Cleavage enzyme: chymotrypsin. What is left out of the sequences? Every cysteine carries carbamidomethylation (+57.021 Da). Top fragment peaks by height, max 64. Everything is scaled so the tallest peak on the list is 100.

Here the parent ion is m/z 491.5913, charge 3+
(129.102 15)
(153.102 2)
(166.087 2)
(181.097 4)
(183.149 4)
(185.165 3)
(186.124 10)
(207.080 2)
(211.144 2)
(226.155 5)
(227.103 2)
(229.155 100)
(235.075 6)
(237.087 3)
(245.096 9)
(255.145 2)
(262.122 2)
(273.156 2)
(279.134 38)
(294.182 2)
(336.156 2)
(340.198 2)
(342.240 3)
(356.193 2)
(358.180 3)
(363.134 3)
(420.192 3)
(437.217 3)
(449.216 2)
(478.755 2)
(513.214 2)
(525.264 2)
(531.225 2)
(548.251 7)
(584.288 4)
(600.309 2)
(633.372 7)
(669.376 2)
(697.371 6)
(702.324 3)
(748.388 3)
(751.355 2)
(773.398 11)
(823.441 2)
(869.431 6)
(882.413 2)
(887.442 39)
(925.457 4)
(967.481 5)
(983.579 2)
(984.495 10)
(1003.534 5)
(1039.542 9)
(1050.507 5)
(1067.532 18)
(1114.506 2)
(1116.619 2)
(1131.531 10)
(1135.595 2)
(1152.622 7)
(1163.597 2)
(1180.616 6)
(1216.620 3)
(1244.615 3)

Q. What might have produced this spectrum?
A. GKSM(+15.99)QPKNPM(+15.99)LPL
Conf.: secure, 99%

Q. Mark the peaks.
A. 229.155 = y2, 342.240 = y3, 186.124 = b2, 273.156 = b3, 420.192 = b4, 548.251 = b5, 773.398 = b7, 887.442 = b8, 984.495 = b9, 1131.531 = b10, 1244.615 = b11, 211.144 = y2-H2O, 255.145 = b3-H2O, 356.193 = b4-CH4SO, 531.225 = b5-NH3, 823.441 = b8-CH4SO, 869.431 = b8-H2O, 1067.532 = b10-CH4SO, 1114.506 = b10-NH3, 1180.616 = b11-CH4SO, 1216.620 = a11, 207.080 = int SM(+15.99)-CO, 226.155 = int PK, 235.075 = int SM(+15.99), 245.096 = int PM(+15.99), 340.198 = int PKN, 358.180 = int PM(+15.99)L, 363.134 = int SM(+15.99)Q, 584.288 = int PKNPM(+15.99), 697.371 = int PKNPM(+15.99)L

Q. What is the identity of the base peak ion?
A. The ion y2 gives the peak at m/z 229.155; it corresponds to the last 2 residues (PL), charge 1+.

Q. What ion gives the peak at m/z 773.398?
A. Peak at m/z 773.398, assigned b7: the first 7 residues (GKSMQPK), charge 1+.

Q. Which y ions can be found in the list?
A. y2 and y3.